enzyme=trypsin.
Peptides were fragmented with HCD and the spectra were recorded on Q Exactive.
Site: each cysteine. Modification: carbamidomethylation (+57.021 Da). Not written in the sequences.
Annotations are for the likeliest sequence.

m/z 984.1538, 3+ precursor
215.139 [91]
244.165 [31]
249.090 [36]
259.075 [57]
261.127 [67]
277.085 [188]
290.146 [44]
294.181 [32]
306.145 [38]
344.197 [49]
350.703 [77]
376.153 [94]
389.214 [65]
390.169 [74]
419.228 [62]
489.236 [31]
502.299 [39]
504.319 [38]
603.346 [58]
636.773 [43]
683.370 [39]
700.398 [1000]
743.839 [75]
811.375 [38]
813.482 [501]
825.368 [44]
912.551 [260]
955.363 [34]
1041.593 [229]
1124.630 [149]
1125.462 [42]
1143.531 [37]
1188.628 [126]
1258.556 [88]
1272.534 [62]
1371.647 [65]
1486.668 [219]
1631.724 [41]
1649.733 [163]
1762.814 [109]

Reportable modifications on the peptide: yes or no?
Yes. To report: deamidation on N7 and oxidation on M16.

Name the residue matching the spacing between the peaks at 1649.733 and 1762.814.
The peaks are 113.081 apart, matching leucine or isoleucine (L/I) with residue mass 113.084.

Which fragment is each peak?
* 290.146 = y2 +DR
* 389.214 = y3 +V
* 502.299 = y4 +I
* 603.346 = y5 +T
* 700.398 = y6 +P
* 350.703 = y6 2+
* 813.482 = y7 +L
* 912.551 = y8 +V
* 1041.593 = y9 +E
* 1188.628 = y10 +M(ox)
* 215.139 = b2 +LT
* 419.228 = b4 +FG
* 1143.531 = b10
* 1258.556 = b11 +D
* 1371.647 = b12 +I
* 1486.668 = b13 +D
* 743.839 = b13 2+
* 1649.733 = b14 +Y
* 825.368 = b14 2+
* 1762.814 = b15 +L
* 683.370 = y6-NH3
* 1124.630 = y10-CH4SO
* 344.197 = b3-H2O
* 1631.724 = b14-H2O
* 249.090 = int M(ox)E-CO
* 259.075 = int M(ox)E-H2O
* 261.127 = int LM(ox)
* 277.085 = int M(ox)E
* 306.145 = int TFG
* 376.153 = int M(ox)EV
* 390.169 = int LM(ox)E
* 489.236 = int LM(ox)EV

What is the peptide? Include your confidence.
LTFGIEN(deam)THEDIDYLM(ox)EVLPTIVDR
P(correct): 90%
Could also be: none close

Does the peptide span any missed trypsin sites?
None.